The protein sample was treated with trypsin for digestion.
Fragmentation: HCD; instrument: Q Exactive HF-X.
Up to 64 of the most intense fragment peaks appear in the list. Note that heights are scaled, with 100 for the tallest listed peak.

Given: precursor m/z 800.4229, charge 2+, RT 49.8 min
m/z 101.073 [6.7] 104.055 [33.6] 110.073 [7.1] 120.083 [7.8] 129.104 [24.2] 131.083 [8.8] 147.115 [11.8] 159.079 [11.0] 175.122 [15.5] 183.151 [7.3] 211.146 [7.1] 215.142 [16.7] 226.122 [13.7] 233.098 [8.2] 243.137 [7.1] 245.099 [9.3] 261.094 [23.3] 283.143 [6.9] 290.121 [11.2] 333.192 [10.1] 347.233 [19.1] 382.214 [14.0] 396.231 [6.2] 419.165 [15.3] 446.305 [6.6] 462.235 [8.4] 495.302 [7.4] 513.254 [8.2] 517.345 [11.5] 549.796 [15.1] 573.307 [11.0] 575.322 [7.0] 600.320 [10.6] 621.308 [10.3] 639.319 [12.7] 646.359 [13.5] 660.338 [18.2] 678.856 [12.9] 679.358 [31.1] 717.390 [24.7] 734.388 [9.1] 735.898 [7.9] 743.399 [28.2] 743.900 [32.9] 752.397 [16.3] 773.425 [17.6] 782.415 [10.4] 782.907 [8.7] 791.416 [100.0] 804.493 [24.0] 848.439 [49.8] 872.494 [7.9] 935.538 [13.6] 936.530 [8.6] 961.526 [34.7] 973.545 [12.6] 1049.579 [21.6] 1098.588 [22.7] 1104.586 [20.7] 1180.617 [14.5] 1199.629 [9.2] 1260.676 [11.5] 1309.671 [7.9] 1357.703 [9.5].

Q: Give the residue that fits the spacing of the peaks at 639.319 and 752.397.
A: Spacing 113.078 -> leucine or isoleucine (L/I), residue mass 113.084.

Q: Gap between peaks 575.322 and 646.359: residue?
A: It works out to 71.037, which fits alanine (A) (residue mass 71.037).

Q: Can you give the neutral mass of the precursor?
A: 1598.831 Da. Working: subtract the proton mass 1.00728 from the m/z, then multiply by 2.

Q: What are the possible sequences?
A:
* EIGTTHLMAAIESAR (secure)

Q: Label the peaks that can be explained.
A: 104.055: Imm-M | 110.073: Imm-H | 175.122: y1 | 215.142: a2 | 243.137: b2 | 333.192: y3 | 462.235: y4 | 549.796: y10++ | 575.322: y5 | 600.320: y11++ | 621.308: b6-H2O | 639.319: b6 | 646.359: y6 | 679.358: y13++ | 717.390: y7 | 734.388: b7-H2O | 735.898: y14++ | 752.397: b7 | 791.416: prec-H2O++ | 848.439: y8 | 961.526: y9 | 1098.588: y10 | 1199.629: y11 | 1357.703: y13
Probable co-eluting peptide: SAMEMNMSTVAVTVK (2+, m/z 799.89): 147.115: y1 | 159.079: b2 | 290.121: b3 | 347.233: y3 | 419.165: b4 | 446.305: y4 | 804.493: y8 | 935.538: y9 | 1049.579: y10 | 1180.617: y11 | 1309.671: y12